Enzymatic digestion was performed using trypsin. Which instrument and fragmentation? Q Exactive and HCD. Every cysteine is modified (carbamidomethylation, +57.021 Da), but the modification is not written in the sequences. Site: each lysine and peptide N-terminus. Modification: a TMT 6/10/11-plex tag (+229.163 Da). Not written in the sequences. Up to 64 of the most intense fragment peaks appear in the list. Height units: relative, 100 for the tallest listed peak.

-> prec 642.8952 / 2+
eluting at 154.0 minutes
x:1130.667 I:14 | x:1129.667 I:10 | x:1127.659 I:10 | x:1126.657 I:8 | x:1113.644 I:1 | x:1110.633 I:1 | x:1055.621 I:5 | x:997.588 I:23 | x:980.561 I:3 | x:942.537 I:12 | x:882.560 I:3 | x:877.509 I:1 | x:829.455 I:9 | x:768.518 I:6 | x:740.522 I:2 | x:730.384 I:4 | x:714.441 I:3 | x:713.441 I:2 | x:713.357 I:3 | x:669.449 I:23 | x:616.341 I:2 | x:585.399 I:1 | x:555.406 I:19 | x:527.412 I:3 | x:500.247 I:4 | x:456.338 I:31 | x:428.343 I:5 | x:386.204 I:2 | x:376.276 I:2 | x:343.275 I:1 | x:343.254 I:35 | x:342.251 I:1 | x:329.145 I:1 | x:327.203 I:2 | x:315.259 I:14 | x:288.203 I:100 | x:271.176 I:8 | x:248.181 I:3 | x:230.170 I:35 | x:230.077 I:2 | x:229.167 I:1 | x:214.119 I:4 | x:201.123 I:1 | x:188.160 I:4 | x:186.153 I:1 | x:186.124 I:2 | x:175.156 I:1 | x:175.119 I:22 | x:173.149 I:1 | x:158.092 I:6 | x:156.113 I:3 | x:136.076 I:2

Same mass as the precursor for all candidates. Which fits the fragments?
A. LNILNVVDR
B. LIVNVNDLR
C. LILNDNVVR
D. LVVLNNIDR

B
How many b and y ions match? 3 for A, 13 for B, 5 for C and 5 for D.

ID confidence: 99%
Identified fragments:
* 158.092 = y1-NH3
* 175.119 = y1
* 186.124 = internal-VN-CO
* 214.119 = internal-VN
* 230.077 = internal-ND
* 230.170 = cleaved tag
* 271.176 = y2-NH3
* 288.203 = y2
* 315.259 = a1
* 327.203 = internal-IVN
* 329.145 = internal-VND
* 343.254 = b1
* 386.204 = y3-NH3
* 428.343 = a2
* 456.338 = b2
* 500.247 = y4-NH3
* 527.412 = a3
* 555.406 = b3
* 616.341 = y5
* 669.449 = b4
* 713.357 = y6-NH3
* 730.384 = y6
* 740.522 = a5
* 768.518 = b5
* 829.455 = y7
* 882.560 = b6
* 942.537 = y8
* 980.561 = b7-NH3
* 997.588 = b7